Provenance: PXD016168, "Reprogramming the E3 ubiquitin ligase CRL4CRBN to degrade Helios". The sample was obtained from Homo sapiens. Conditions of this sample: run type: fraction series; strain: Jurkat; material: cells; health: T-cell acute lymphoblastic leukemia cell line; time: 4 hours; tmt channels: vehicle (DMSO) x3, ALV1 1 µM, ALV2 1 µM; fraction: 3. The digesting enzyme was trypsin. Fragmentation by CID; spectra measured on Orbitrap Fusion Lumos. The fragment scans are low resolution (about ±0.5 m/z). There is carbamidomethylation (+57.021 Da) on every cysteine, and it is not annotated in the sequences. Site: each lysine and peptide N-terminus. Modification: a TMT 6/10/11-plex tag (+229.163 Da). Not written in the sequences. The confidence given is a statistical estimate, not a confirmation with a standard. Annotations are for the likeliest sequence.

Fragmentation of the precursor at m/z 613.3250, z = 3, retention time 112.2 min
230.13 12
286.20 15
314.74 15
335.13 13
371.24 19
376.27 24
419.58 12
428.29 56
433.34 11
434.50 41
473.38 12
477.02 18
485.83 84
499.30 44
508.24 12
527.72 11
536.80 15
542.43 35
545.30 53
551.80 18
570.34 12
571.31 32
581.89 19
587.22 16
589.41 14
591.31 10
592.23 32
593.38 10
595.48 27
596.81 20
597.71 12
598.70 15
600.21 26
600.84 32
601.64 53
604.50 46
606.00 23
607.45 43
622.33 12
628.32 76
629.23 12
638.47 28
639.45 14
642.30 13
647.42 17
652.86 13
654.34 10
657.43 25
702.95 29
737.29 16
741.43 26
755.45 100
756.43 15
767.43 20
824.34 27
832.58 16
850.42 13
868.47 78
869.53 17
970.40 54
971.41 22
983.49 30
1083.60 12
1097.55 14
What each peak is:
335.13	y2
571.31	y4
628.32	y5
314.74	y5^2+
741.43	y6
371.24	y6^2+
428.29	y7^2+
970.40	y8
485.83	y8^2+
1083.60	y9
542.43	y9^2+
647.42	y11^2+
545.30	b2
642.30	b3
755.45	b4
868.47	b5
983.49	b6
1097.55	b7
606.00	b8^2+
832.58	b12^2+
596.81	b8-H2O^2+
286.20	y4^2+ or y7^3+
702.95	b10^2+ or y12-H2O^2+
607.45	precursor-H2O^3+
629.23	y5 13C
756.43	b4 13C
869.53	b5 13C
971.41	y8 13C
Candidate: WEPLLN[Deamidated]NLGHVCR
Estimated confidence: leaning, 80%
Other contenders: WEPLLNN[Deamidated]LGHVCR - doubtful, 20%
Same sequence; the site is what is uncertain.
Measured neutral mass: 1836.953 Da